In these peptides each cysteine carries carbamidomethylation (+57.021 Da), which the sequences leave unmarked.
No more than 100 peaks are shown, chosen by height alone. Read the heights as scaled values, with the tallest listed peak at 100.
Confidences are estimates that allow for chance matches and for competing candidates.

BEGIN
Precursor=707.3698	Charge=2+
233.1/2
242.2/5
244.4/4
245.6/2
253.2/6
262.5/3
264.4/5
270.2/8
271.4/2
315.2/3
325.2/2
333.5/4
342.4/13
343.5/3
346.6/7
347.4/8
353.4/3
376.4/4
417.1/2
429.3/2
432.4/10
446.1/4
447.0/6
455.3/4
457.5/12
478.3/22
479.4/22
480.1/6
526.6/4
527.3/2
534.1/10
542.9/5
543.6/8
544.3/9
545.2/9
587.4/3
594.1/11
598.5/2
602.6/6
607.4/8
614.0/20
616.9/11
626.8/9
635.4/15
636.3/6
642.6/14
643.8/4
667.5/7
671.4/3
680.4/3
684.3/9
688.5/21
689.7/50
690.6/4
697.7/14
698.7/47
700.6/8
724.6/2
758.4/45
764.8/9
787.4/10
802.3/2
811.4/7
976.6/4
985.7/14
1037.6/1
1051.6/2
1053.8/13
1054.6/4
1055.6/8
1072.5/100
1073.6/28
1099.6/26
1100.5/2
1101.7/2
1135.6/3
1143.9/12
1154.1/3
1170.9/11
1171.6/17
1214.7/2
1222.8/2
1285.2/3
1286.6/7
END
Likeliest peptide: KAAAPSTSVNGDAPK
How sure: confident, 98%
Monoisotopic mass: 1412.7260 Da
Bond coverage: 7 of 14
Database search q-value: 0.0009
Protein match: C3H1-type domain-containing protein (M408DRAFT_19456, A0A0C2Y0E0)
Organism: Serendipita vermifera
Annotation: y2 at 244.4, b3-H2O at 253.2, y3 at 315.2, b4-NH3 at 325.2, b4 at 342.4, y10-H2O^2+ at 479.4, b6 at 526.6, prec-H2O^2+ at 698.7, y7 at 700.6, y8 at 787.4, y11-NH3 at 1055.6, y11 at 1072.5, y11 iso1 at 1073.6, b12 at 1099.6, b12 iso1 at 1100.5, y13 at 1214.7

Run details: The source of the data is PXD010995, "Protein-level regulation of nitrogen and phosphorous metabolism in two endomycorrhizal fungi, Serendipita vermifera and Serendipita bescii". The sample under study is from Serendipita vermifera MAFF 305830. Conditions of this sample: method: 2D LC-MS/MS, LTQ Orbitrap. Digestion protease: trypsin. Fragments were measured at unit resolution, so match them within 0.5 m/z.